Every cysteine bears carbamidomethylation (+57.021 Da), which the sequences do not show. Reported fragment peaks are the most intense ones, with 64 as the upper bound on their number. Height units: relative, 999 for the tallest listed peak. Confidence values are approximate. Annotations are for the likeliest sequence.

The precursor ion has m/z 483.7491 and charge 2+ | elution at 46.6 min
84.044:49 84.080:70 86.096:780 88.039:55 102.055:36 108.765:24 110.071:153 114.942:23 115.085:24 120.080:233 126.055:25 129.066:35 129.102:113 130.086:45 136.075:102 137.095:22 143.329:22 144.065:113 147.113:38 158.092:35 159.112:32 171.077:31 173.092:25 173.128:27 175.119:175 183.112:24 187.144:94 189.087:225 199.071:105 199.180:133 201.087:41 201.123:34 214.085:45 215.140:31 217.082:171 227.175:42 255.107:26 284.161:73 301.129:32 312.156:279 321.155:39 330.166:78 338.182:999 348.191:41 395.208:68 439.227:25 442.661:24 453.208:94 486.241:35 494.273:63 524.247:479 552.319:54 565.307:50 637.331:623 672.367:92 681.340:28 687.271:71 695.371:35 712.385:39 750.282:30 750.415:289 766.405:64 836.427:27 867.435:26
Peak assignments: 338.182 [y2], 86.096 [imm. L/I], 637.331 [y5], 524.247 [y4], 750.415 [y6], 312.156 [b3-H2O], 189.087 [a2], 175.119 [y1], 217.082 [b2], 199.180 [int. LI-CO], 199.071 [b2-H2O], 136.075 [imm. Y], 453.208 [y3], 187.144 [int. TL-CO], 330.166 [b3], 88.039 [a1], 227.175 [int. LI], 321.155 [y2-NH3], 158.092 [y1-NH3], 215.140 [int. TL]
Candidate: DTLIADYR
Confidence: 99%
Modifications: none | Molecular formula: C42H67N11O15 | Calculated monoisotopic mass: 965.4818 Da | Error: +1.9 ppm | Matched intensity: 69% | Bond coverage: 6 of 7 | Observed mass: 965.484 Da

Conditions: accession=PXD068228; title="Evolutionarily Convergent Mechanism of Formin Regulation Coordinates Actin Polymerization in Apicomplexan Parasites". Derived from Toxoplasma gondii ME49. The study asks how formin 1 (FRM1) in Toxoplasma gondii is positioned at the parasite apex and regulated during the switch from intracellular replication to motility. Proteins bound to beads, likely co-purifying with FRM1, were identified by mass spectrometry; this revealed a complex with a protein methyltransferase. Sample conditions: strain: ME49; extract: in-gel tryptic digest. Digestion: trypsin. The instrument used was Orbitrap Eclipse.